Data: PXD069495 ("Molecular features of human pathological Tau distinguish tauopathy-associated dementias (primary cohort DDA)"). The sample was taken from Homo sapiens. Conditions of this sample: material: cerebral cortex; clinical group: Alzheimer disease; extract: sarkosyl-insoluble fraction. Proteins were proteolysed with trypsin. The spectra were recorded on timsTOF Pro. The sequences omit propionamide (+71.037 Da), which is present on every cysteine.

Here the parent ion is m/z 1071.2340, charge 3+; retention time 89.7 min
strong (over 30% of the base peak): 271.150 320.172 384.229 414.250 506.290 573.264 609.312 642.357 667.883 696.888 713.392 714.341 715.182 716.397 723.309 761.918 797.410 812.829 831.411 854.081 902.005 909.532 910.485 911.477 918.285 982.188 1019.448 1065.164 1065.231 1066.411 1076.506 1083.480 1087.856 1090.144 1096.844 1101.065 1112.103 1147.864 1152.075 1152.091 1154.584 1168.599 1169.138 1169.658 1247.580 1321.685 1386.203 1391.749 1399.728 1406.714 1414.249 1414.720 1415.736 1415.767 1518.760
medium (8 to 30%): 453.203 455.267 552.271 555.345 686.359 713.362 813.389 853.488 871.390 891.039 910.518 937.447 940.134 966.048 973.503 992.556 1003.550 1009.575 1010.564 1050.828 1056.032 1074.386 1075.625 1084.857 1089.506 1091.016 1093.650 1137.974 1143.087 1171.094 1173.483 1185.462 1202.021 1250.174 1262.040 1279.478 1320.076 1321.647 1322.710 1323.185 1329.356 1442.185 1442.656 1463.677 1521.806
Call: GVNIGGAGSYIYEKPLAEGPQ(+0.98)VTGPIEVPAAR - leaning
Observed mass: 3210.680 Da
Explained peaks: {"384.229": "b4", "414.250": "y4", "455.267": "y9^2", "552.271": "b7-NH3", "609.312": "b8-NH3", "642.357": "y6", "696.888": "y14^2", "713.362": "b9", "902.005": "y18^2", "909.532": "y9", "910.485": "b18^2", "966.048": "y19^2", "992.556": "y10-H2O", "1010.564": "y10", "1065.231": "prec-H2O^3", "1112.103": "y21^2", "1143.087": "b23-H2O^2", "1152.075": "b23^2", "1250.174": "y23^2", "1386.203": "y27^2", "1399.728": "b28^2", "1414.720": "y28^2", "1521.806": "y15"}